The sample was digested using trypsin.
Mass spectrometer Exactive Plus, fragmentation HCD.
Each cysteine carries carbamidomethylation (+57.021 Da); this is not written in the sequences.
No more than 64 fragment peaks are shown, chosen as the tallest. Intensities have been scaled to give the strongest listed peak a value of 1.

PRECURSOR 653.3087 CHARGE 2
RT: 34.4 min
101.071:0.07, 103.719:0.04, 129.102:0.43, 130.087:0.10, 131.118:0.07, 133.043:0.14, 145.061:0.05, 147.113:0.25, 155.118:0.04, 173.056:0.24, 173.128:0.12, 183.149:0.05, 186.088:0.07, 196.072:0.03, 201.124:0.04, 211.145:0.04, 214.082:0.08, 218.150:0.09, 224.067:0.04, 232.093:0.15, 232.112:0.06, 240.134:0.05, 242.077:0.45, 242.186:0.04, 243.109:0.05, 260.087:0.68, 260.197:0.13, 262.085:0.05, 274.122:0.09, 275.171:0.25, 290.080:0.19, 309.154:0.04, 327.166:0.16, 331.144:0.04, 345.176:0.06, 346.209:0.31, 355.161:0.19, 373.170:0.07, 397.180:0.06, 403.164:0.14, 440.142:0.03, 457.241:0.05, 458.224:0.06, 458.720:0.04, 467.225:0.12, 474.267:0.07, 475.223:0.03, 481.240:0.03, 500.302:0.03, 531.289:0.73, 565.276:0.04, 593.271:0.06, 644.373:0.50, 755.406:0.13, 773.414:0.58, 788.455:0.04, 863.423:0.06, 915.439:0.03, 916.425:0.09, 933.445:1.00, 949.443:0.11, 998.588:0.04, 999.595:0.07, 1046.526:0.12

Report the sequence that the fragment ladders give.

The precursor appears at m/z 653.3087 with charge 2+; its neutral mass is 1304.603 Da.

In the y series, reading runs from the C-terminus and begins at water plus a proton (19.018):
y1 147.113: +128.095 = K
y2 218.150: +71.037 = A
y3 275.171: +57.021 = G
y4 346.209: +71.038 = A
y5 474.267: +128.058 = Q
y6 531.289: +57.022 = G
y7 644.373: +113.084 = L/I
y8 773.414: +129.041 = E
y9 933.445: +160.031 = C(+57.02)
y10 1046.526: +113.081 = L/I
From the end of the y ladder to the whole peptide (MH+): 259.08 = perhaps C(+57.02) + V, or M + Q (order unknown)

b ions, from the N-terminus, starting at a proton (1.007):
b2 173.056: +172.049 = perhaps D + G (order unknown)
b3 260.087: +87.031 = S
b4 373.170: +113.083 = L/I

Sequence with mass gaps: <gap 172.049>SLCELGQAGAK. Read L as L or I.

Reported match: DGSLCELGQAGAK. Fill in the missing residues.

172.049 Da is DG, whose residues add up to 172.048.
Whole peptide: calculated 1304.603 Da, measured 1304.603.

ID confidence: confident, 99%
Ion assignments:
Imm-Q	101.07
y1-H2O	129.10
y1-NH3	130.09
Imm-C(cam)	133.04
a2	145.06
y1	147.11
b2	173.06
internal GQ	186.09
y2-NH3	201.12
y2	218.15
a3	232.09
b3-H2O	242.08
b3	260.09
internal CE-CO	262.09
internal LC	274.12
y3	275.17
internal CE	290.08
a4	345.18
y4	346.21
b4-H2O	355.16
b4	373.17
internal LCE	403.16
y5-NH3	457.24
y9-H2O++	458.22
y9++	467.23
y5	474.27
y6	531.29
y7	644.37
y8-H2O	755.41
y8	773.41
y9-H2O	915.44
y9-NH3	916.43
y9	933.45
y10	1046.53